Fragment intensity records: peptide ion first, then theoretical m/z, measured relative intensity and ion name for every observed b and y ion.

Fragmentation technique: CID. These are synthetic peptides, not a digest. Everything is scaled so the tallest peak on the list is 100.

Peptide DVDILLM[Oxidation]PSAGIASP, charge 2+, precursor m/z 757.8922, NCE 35
330.13	6	b3
443.21	8	b4
444.25	2	y5
556.30	17	b5
602.31	2	y7
669.38	63	b6
699.37	100	y8
816.42	99	b7
846.40	81	y9
959.49	15	y10
1000.50	1	b9
1071.54	3	b10
1072.57	16	y11
1128.56	1	b11
1241.64	6	b12
1312.68	14	b13
1399.71	22	b14

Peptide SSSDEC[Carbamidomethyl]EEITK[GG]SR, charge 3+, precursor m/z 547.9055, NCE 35
175.12	7	y1
252.65	2	y3(2+)
262.15	7	y2
303.17	9	y4(2+)
359.71	10	y5(2+)
377.13	2	b4
424.24	2	y6(2+)
488.76	3	y7(2+)
504.29	15	y3
506.17	4	b5
568.77	12	y8(2+)
605.34	23	y4
633.29	12	y9(2+)
690.81	26	y10(2+)
718.42	7	y5
734.32	100	y11(2+)
777.84	6	y12(2+)
795.25	1	b7
847.46	2	y6
924.29	5	b8
1037.37	1	b9

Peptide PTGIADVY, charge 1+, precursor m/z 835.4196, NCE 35
256.13	3	b3
369.21	19	b4
396.18	3	y3
440.25	47	b5
467.21	1	y4
555.28	79	b6
580.30	1	y5
637.32	4	y6
654.35	100	b7
738.37	2	y7

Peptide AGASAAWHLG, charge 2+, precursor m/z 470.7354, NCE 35
189.12	22	y2
200.10	24	b3
287.14	31	b4
326.18	70	y3
327.67	48	y6(2+)
358.17	71	b5
371.19	10	y7(2+)
376.68	17	b8(2+)
406.71	15	y8(2+)
429.21	52	b6
433.22	70	b9(2+)
435.22	20	y9(2+)
512.26	96	y4
583.30	100	y5
615.29	21	b7
654.34	42	y6
741.37	29	y7
752.35	15	b8
812.40	3	y8
869.43	1	y9

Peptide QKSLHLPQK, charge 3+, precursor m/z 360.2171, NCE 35
129.08	28	b2(2+)
147.11	13	y1
186.62	6	y3(2+)
243.16	13	y4(2+)
257.16	2	b2
275.17	28	y2
297.67	4	b5(2+)
311.69	13	y5(2+)
344.19	2	b3
354.21	68	b6(2+)
372.22	100	y3
402.74	28	b7(2+)
411.75	30	y7(2+)
457.28	28	b4
466.77	17	b8(2+)
475.79	11	y8(2+)
485.31	32	y4
622.37	4	y5

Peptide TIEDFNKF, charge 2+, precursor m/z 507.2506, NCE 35
166.09	10	y1
215.14	28	b2
294.18	3	y2
344.18	4	b3
400.18	2	y6(2+)
408.22	4	y3
424.71	9	b7(2+)
456.73	2	y7(2+)
459.21	4	b4
555.29	5	y4
606.28	4	b5
670.32	14	y5
720.32	4	b6
799.36	100	y6
848.41	19	b7

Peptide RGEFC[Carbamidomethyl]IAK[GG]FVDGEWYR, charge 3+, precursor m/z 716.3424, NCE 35
325.64	2	b5(2+)
338.18	7	y2
343.17	7	b3
355.67	1	y5(2+)
382.18	2	b6(2+)
413.18	2	y6(2+)
417.70	2	b7(2+)
462.71	5	y7(2+)
490.24	18	b4
524.26	32	y3
536.25	4	y8(2+)
538.77	13	b8(2+)
612.30	12	b9(2+)
650.27	29	b5
653.30	18	y4
657.32	22	y9(2+)
661.84	24	b10(2+)
692.84	11	y10(2+)
710.33	30	y5
747.86	2	b12(2+)
749.38	2	y11(2+)
763.36	73	b6
812.38	11	b13(2+)
825.35	100	y6
829.39	3	y12(2+)
834.39	99	b7
902.93	2	y13(2+)
905.42	9	b14(2+)
924.42	65	y7
967.45	1	y14(2+)
986.95	6	b15(2+)
995.96	2	y15(2+)
1071.49	57	y8
1076.53	13	b8
1223.60	1	b9
1313.63	5	y9
1384.66	2	y10